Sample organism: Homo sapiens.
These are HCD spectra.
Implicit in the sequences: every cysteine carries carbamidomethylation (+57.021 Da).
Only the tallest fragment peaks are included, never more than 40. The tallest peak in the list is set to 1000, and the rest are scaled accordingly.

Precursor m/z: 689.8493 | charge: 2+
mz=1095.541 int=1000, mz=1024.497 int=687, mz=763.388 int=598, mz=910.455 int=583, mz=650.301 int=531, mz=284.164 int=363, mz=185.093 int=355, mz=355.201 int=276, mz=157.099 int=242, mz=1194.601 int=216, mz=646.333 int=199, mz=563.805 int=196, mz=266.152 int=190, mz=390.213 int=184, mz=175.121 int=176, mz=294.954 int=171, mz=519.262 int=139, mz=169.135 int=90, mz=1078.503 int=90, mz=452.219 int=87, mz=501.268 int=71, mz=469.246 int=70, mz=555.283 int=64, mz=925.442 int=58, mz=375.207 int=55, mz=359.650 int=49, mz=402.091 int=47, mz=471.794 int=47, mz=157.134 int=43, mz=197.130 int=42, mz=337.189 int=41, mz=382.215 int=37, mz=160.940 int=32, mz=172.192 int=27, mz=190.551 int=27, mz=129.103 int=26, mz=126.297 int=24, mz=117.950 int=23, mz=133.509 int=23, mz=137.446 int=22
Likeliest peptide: SPVANFIMESQR
Estimated probability: 99%
Formula: C59H95N17O19S
Calculated mass: 1377.6711 Da
Protein match: Aspartate--tRNA ligase, mitochondrial (DARS2, Q6PI48)
Residues: 412-423
Taxon: Homo sapiens
Measured neutral mass: 1377.684 Da
Peak identities: 175.121 [y1], 390.213 [y3], 519.262 [y4], 650.301 [y5], 763.388 [y6], 910.455 [y7], 1024.497 [y8], 1095.541 [y9], 1194.601 [y10], 646.333 [y11^2], 185.093 [b2], 284.164 [b3], 355.201 [b4], 469.246 [b5], 1078.503 [y9-NH3], 266.152 [b3-H2O], 337.189 [b4-H2O], 452.219 [b5-NH3], 157.099 [a2], 169.135 [internal PV-CO], 197.130 [internal PV], 375.207 [internal NFI], 382.215 [internal PVAN]